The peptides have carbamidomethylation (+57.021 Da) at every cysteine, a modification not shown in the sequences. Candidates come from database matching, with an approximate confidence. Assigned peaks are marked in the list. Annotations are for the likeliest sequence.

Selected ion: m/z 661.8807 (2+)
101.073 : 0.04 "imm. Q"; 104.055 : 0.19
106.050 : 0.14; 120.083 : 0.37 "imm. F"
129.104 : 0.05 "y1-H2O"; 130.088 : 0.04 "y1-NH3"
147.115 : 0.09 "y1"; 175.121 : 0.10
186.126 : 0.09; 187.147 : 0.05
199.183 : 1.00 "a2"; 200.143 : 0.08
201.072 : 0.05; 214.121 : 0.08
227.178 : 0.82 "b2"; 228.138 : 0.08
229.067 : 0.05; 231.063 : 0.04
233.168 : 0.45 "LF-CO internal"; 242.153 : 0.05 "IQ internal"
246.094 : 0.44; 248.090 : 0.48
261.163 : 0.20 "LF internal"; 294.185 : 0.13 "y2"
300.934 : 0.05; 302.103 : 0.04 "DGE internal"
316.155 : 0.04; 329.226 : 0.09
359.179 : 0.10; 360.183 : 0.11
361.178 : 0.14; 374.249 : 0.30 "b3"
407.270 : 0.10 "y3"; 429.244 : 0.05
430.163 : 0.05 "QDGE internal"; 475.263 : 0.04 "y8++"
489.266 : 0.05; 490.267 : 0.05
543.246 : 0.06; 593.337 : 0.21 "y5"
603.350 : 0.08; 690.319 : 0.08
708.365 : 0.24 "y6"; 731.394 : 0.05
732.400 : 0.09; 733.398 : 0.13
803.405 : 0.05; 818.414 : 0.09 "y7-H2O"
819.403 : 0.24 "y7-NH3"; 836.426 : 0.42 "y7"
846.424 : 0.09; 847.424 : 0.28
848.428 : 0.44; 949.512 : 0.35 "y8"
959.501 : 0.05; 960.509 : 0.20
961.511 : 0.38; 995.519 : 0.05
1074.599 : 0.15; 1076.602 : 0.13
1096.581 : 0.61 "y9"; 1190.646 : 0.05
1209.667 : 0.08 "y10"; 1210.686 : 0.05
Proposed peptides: {"ILFIQDGEIFK": 0.99}
Modifications: none
Formula: C64H99N13O17
Calculated mass: 1321.7282 Da
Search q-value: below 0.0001
Source protein: ABC transporter ATP-binding protein (CKN69_11400, A0A2R8A104)
Taxon: Carnobacterium divergens
Residues the ladder does not order: G7-E8

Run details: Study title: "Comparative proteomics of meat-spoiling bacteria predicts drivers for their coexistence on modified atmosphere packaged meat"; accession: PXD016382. Experimental condition: material: bacterial cells; medium: meat simulation medium; time: exponential growth phase. The proteins underwent trypsin digestion. MS2 spectra: HCD, acquired on Q Exactive HF-X.